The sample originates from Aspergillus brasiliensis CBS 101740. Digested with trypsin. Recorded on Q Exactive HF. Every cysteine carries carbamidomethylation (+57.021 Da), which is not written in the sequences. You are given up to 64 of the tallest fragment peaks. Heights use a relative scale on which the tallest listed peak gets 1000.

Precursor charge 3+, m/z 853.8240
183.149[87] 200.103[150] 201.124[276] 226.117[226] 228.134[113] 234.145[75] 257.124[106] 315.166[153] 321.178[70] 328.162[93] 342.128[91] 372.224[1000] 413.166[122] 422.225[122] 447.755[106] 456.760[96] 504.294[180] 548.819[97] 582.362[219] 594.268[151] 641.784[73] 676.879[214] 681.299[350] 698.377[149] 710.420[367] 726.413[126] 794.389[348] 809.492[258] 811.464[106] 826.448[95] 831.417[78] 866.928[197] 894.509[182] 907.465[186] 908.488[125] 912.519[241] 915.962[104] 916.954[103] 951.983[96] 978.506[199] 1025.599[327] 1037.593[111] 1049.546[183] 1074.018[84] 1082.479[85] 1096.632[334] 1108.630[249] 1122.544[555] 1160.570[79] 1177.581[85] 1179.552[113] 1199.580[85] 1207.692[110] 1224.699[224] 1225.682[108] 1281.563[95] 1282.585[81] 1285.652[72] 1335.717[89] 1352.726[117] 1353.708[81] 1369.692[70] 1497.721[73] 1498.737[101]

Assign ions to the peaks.
ion	m/z
internal-AQ	200.103
internal-PQ	226.117
internal-QV	228.134
internal-QQ	257.124
internal-AQQ	328.162
y3	372.224
b8-H2O 2+	447.755
b8 2+	456.760
b9-H2O 2+	504.294
b10 2+	548.819
y5	582.362
b12 2+	676.879
b6	698.377
y7	710.420
b13 2+	726.413
y8	809.492
b7	811.464
b15 2+	826.448
b8-H2O	894.509
b8	912.519
b9	1025.599
y10	1037.593
b10	1096.632
y11	1108.630
y12	1207.692
b11	1224.699
b12-NH3	1335.717

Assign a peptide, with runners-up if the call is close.
RLAEIDLTLAQQVAEVVGAPIPQK [high, 99%]